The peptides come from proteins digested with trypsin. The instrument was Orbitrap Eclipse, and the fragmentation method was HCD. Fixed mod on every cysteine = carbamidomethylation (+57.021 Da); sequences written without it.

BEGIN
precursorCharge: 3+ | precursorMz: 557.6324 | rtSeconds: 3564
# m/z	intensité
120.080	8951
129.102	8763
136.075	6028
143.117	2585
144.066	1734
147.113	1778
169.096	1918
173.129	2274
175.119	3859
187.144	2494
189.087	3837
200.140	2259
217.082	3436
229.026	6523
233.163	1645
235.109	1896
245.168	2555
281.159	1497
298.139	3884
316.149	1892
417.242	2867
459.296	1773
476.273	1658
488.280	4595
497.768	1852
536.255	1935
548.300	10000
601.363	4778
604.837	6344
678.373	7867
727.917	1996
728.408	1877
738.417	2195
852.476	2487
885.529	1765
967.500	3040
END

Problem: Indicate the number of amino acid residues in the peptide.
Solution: The peptide has 14 residues.

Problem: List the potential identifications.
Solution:
1) DTVFLKDNHLAIER - 99%

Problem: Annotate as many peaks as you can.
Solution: y1 +R at 175.119, y3 +IE at 417.242, y4 +A at 488.280, y5 +L at 601.363, y6 +H at 738.417, y7 +N at 852.476, y8 +D at 967.500, y9^2 +K at 548.300, y10^2 +L at 604.837, y11^2 +F at 678.373, y12^2 +V at 727.917, b2 +DT at 217.082, b3 +V at 316.149, b3-18 at 298.139, a2 at 189.087, Imm-F at 120.080

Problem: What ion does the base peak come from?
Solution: The ion at m/z 548.300 is y9^2, corresponding to the last 9 residues (KDNHLAIER), charge 2+.

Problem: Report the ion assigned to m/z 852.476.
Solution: mz=852.476; ion=y7; description=the last 7 residues (NHLAIER), charge 1+

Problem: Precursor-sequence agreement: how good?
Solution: From the calculated m/z, 557.6335, an error of -2.0 ppm follows.